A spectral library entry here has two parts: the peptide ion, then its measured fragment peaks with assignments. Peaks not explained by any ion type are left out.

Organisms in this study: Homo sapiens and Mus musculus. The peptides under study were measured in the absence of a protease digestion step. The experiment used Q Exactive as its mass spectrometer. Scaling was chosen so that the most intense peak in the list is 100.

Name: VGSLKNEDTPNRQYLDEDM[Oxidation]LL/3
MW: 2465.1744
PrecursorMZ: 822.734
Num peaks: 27
102.055 6 imm E
129.102 11 a2
226.118 5 b3-H2O
244.129 6 b3
245.185 14 y2
263.068 7 internal DM[Oxidation]
360.101 5 internal DED
843.419 8 b8
944.471 5 b9
1103.501 7 y18-NH3 2+
1439.709 9 b13
1574.778 7 a14
1585.755 5 b14-NH3
1602.772 31 b14
1687.855 15 a15
1698.831 11 b15-NH3
1715.859 45 b15
1812.865 6 b16-H2O
1830.882 61 b16
1942.896 6 b17-NH3
1959.919 20 b17
2056.942 18 b18-H2O
2074.955 100 b18
2157.996 17 b19-CH4SO
2203.966 9 b19-H2O
2221.995 59 b19
2335.036 6 b20
ID confidence: high

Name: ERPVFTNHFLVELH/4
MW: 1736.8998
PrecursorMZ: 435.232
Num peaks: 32
110.071 58 imm H
120.081 100 imm F
156.076 74 y1
252.108 5 internal NH
268.139 18 b2-H2O
269.123 13 b2-NH3
269.159 20 y2
286.150 15 b2
342.202 4 internal LVE
353.155 8 internal TNH
365.191 13 b3-H2O
380.191 8 y3-H2O
383.202 5 b3
398.202 10 y3
454.275 34 a4
464.260 22 b4-H2O
482.273 33 b4
497.270 13 y4
500.223 5 internal FTNH
601.340 6 a5
610.354 7 y5
629.335 6 b5
757.420 11 y6
826.418 4 b7-H2O
844.424 5 b7
894.484 19 y7
953.489 4 a8
981.485 6 b8
1008.521 6 y8
1092.542 9 y9-NH3
1109.570 19 y9
1238.627 5 y10-H2O
ID confidence: high

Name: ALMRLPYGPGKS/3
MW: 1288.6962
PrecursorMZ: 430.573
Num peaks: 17
157.133 82 a2
234.145 10 y2
283.177 29 internal PGK
340.197 15 internal GPGK
388.218 30 y4
401.231 13 internal LMR
445.239 34 y5
472.270 25 b4
557.359 21 a5
585.354 41 b5
608.301 9 y6
682.406 11 b6
705.358 8 y7
974.540 8 y9
1087.568 12 y10-H2O
1105.581 100 y10
1218.660 19 y11
ID confidence: high

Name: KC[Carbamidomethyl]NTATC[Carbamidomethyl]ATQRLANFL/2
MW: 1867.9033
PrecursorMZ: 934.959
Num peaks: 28
133.043 1 imm C(cam)
271.121 1 b2-H2O
272.104 1 b2-NH3
275.079 1 internal C[Carbamidomethyl]N
289.131 3 b2
376.127 1 internal C[Carbamidomethyl]NT
386.149 1 b3-NH3
575.259 2 b5
733.431 2 y6
787.357 2 b14-NH3 2+
860.896 1 b15-NH3 2+
925.948 4 precursor-H2O 2+
962.537 4 y8
1033.574 4 y9
1193.600 8 y10
1292.573 2 b11
1294.654 12 y11
1365.688 8 y12
1377.667 2 a12
1405.649 3 b12
1448.712 2 y13-H2O
1466.737 5 y13
1476.710 6 b13
1580.775 9 y14
1709.810 4 a15
1737.799 8 b15
1740.809 7 y15
1868.900 100 precursor
ID confidence: high